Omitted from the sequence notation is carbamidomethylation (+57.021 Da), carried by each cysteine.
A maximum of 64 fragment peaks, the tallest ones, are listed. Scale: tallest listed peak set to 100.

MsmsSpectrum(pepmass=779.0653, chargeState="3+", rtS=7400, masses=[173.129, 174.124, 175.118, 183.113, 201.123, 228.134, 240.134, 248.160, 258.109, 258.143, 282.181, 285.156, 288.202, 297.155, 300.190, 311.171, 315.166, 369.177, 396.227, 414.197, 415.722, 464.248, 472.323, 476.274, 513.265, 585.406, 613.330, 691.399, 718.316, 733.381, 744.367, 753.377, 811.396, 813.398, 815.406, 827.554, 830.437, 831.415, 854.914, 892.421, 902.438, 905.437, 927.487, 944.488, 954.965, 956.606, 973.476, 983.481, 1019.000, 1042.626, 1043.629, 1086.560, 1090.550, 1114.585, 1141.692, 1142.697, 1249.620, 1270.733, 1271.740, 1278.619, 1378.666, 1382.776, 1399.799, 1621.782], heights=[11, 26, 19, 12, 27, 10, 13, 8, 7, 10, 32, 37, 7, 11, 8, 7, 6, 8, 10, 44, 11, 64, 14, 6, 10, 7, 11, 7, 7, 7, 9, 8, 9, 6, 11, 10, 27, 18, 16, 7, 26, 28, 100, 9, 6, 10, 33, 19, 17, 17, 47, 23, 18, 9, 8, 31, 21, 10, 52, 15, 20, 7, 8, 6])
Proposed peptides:
1. TMQSAQALILGMYPPATIASDR	high
Mods: none; Elemental formula: C101H167N27O32S2; Share of listed intensity explained: 26%; Bond coverage: 9 of 21; Stretches of unproven order: T1-A7, A16-D21
Ions assigned:
m/z 175.118: y1
m/z 415.722: y8++
m/z 464.248: y9++
m/z 718.316: b7
m/z 733.381: y7
m/z 813.398: b8-H2O
m/z 830.437: y8
m/z 927.487: y9
m/z 944.488: b9
m/z 1090.550: y10
m/z 1114.585: b11
m/z 1278.619: y12

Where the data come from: The sample derives from Nematostella vectensis. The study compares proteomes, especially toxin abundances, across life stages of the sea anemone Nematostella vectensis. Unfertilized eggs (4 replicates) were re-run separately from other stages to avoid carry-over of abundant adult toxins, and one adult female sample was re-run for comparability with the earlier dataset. Proteins were digested with trypsin. MS instrument: Q Exactive | fragmentation: HCD.